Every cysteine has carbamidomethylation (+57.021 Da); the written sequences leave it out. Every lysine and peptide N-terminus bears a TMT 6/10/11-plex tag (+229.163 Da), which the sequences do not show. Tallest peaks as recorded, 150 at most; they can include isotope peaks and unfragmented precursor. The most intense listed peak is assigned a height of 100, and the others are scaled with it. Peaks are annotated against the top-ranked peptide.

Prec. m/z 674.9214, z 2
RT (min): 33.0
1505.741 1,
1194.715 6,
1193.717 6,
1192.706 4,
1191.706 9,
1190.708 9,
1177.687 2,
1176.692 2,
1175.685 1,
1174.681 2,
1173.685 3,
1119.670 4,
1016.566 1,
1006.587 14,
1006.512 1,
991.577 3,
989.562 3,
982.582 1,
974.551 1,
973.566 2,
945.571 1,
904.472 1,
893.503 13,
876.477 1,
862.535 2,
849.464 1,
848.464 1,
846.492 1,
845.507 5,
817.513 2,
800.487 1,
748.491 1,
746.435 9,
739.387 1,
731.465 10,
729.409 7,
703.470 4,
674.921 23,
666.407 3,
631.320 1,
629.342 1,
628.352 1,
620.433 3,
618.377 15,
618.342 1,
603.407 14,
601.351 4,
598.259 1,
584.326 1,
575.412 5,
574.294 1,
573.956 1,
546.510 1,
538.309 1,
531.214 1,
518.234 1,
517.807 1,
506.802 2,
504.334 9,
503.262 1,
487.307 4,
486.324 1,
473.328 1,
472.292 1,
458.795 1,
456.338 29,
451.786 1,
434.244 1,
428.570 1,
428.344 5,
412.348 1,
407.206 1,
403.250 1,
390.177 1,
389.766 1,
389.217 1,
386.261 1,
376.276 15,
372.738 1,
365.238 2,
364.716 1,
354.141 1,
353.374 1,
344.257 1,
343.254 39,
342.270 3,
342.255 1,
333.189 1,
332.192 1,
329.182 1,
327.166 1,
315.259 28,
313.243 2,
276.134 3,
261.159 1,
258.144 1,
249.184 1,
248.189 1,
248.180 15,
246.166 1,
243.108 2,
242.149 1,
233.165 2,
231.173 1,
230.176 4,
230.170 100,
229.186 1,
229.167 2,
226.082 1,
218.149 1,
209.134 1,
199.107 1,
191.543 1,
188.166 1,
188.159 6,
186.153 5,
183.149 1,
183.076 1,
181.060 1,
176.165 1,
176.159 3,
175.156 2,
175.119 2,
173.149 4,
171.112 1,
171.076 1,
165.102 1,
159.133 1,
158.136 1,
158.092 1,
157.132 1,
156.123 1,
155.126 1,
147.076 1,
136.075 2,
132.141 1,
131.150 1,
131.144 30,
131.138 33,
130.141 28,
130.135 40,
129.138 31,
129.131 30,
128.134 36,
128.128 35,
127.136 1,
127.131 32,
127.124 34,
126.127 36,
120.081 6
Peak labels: [(376.28, "y1"), (504.33, "y2"), (618.38, "y3"), (746.44, "y4"), (893.50, "y5"), (1006.59, "y6"), (343.25, "b1"), (456.34, "b2"), (603.41, "b3"), (731.47, "b4"), (845.51, "b5"), (973.57, "b6"), (486.32, "y2-H2O"), (487.31, "y2-NH3"), (601.35, "y3-NH3"), (729.41, "y4-NH3"), (876.48, "y5-NH3"), (989.56, "y6-NH3"), (315.26, "a1"), (428.34, "a2"), (575.41, "a3"), (703.47, "a4"), (817.51, "a5"), (945.57, "a6"), (666.41, "precursor-NH3++"), (674.92, "precursor++"), (233.17, "LF-CO internal"), (243.11, "QN internal"), (261.16, "LF internal"), (276.13, "FQ internal"), (389.22, "LFQ internal"), (390.18, "FQN internal"), (503.26, "LFQN internal"), (518.23, "FQNQ internal"), (120.08, "imm F"), (230.17, "tag ion"), (126.13, "reporter"), (127.12, "reporter"), (127.13, "reporter"), (127.14, "reporter"), (128.13, "reporter"), (128.13, "reporter"), (129.13, "reporter"), (129.14, "reporter"), (130.14, "reporter"), (130.14, "reporter"), (131.14, "reporter"), (131.14, "reporter"), (131.15, "reporter"), (132.14, "reporter isotope"), (231.17, "tag ion isotope"), (344.26, "b1 isotope")]
Shortlist:
* ILFQNQK 99%
Elemental formula: C57[13C]8H107N13[15N]2O15; Error: +0.2 ppm; Bonds covered: 6 of 6; Observed mass: 1347.828 Da

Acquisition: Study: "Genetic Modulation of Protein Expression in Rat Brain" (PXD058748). This one is from Rattus norvegicus. The proteins had been digested by trypsin. Instrument = Orbitrap Fusion; fragmentation = HCD.